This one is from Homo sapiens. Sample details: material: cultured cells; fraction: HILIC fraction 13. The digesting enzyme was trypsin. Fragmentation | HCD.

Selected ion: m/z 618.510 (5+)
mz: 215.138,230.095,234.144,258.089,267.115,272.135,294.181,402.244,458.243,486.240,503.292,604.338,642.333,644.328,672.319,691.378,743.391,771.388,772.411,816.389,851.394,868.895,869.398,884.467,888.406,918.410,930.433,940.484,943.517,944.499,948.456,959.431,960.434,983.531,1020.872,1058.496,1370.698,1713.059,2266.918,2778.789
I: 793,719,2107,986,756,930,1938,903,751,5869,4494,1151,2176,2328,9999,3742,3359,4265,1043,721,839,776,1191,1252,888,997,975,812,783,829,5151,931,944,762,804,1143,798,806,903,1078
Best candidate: RNSQWVPTLPNSSHHLDAVPC[Carbamidomethyl]STTINR with an M+1 precursor
Conf.: 90%
Close rivals: -
PTMs: carbamidomethylation on C21
Elemental formula: C131H207N43O42S
Theoretical neutral mass: 3086.5104 Da
Matched intensity: 59%
Bonds covered: 8 of 26
Species: Homo sapiens
Measured neutral mass: 3087.514 Da (M+1 peak)
Residues the ladder does not order: R1-Q4, P7-V19, C21-S22, I25-R27
Explained peaks: 215.138: int(TL) | 230.095: int(PC[Carbamidomethyl]-CO) | 258.089: int(PC[Carbamidomethyl]) | 272.135: y2-NH3 | 402.244: y3 | 458.243: a4 | 486.240: b4 | 503.292: y4 | 604.338: y5 | 644.328: a5 | 672.319: b5 | 743.391: a6 | 771.388: b6 | 851.394: y7 | 948.456: y8